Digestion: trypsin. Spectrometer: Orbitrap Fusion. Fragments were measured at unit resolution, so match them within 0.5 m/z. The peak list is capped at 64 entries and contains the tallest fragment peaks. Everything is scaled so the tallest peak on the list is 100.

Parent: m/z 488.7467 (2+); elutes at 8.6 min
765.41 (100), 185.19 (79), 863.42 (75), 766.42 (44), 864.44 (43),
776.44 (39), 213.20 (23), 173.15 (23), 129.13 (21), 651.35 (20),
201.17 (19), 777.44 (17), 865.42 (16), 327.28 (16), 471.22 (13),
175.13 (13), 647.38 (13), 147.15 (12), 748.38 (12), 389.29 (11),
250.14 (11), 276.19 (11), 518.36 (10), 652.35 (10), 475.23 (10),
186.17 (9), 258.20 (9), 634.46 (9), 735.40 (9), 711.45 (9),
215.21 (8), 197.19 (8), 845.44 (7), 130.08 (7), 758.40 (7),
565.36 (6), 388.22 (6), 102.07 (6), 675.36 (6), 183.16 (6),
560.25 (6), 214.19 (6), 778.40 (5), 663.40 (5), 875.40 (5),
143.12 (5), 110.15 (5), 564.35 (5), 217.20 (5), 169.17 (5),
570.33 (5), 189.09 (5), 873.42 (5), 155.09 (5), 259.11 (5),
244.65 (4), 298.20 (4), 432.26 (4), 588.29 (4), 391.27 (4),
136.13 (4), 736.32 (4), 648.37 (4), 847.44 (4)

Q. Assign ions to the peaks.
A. y1 at 147.15, y2 at 276.19, y3 at 389.29, y4 at 518.36, y5 at 647.38, y6 at 776.44, y7 at 863.42, y7^2+ at 432.26, b2 at 201.17, b5 at 588.29, y1-H2O at 129.13, y2-H2O at 258.20, y6-H2O at 758.40, y7-H2O at 845.44, b2-H2O at 183.16, b5-H2O at 570.33, a2 at 173.15, a5 at 560.25, y5 13C at 648.37, y6 13C at 777.44, y7 13C at 864.44

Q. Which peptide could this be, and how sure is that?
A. LSEEEIEK, 0.99

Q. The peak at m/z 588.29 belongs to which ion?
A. The signal at m/z 588.29 corresponds to b5, namely the first 5 residues (LSEEE), charge 1+.